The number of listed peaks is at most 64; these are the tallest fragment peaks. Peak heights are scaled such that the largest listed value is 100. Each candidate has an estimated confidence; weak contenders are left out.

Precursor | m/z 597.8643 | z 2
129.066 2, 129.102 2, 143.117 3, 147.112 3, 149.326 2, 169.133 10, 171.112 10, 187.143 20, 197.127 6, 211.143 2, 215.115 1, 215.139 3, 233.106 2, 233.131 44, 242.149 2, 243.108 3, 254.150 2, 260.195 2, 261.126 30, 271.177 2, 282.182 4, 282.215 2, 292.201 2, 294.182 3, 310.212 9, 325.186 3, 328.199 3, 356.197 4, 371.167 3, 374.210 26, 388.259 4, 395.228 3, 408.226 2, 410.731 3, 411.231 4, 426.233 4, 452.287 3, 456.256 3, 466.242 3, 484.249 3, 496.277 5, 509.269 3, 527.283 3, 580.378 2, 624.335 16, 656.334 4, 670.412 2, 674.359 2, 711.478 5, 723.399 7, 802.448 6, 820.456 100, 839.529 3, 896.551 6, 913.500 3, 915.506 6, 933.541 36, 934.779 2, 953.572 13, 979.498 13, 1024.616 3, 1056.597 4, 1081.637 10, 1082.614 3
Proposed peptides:
1. IGAGGGAIPLLQK (probable)
Modifications: none
Chemical formula: C54H95N15O15
Theoretical neutral mass: 1193.7132 Da
Share of listed intensity explained: 16%
Bonds covered: 8 of 12
From protein: Probable malate:quinone oxidoreductase 2 (mqo2, P65424)
Taxon: Staphylococcus aureus
Peptide ends: one end was not made by the enzyme
Peak annotations:
129.066 2 ?, 129.102 2 y(1)-H2O, 143.117 3 a(2), 147.112 3 y(1), 149.326 2 ?, 169.133 10 ?, 171.112 10 b(2), 187.143 20 ?, 197.127 6 ?, 211.143 2 ?, 215.115 1 ?, 215.139 3 ?, 233.106 2 ?, 233.131 44 ?, 242.149 2 b(3), 243.108 3 ?, 254.150 2 ?, 260.195 2 ?, 261.126 30 ?, 271.177 2 ?, 282.182 4 ?, 282.215 2 ?, 292.201 2 ?, 294.182 3 ?, 310.212 9 ?, 325.186 3 ?, 328.199 3 a(5), 356.197 4 b(5), 371.167 3 ?, 374.210 26 ?, 388.259 4 y(3), 395.228 3 ?, 408.226 2 ?, 410.731 3 ?, 411.231 4 ?, 426.233 4 ?, 452.287 3 ?, 456.256 3 a(7), 466.242 3 b(7)-H2O, 484.249 3 b(7), 496.277 5 ?, 509.269 3 ?, 527.283 3 ?, 580.378 2 ?, 624.335 16 ?, 656.334 4 ?, 670.412 2 ?, 674.359 2 ?, 711.478 5 y(6), 723.399 7 ?, 802.448 6 ?, 820.456 100 ?, 839.529 3 y(8), 896.551 6 y(9), 913.500 3 ?, 915.506 6 ?, 933.541 36 ?, 934.779 2 ?, 953.572 13 y(10), 979.498 13 ?, 1024.616 3 y(11), 1056.597 4 ?, 1081.637 10 y(12), 1082.614 3 ?

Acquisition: Organism of origin: Staphylococcus aureus. Digestion protease: trypsin. Tandem mass spectra were obtained on Orbitrap Fusion Lumos.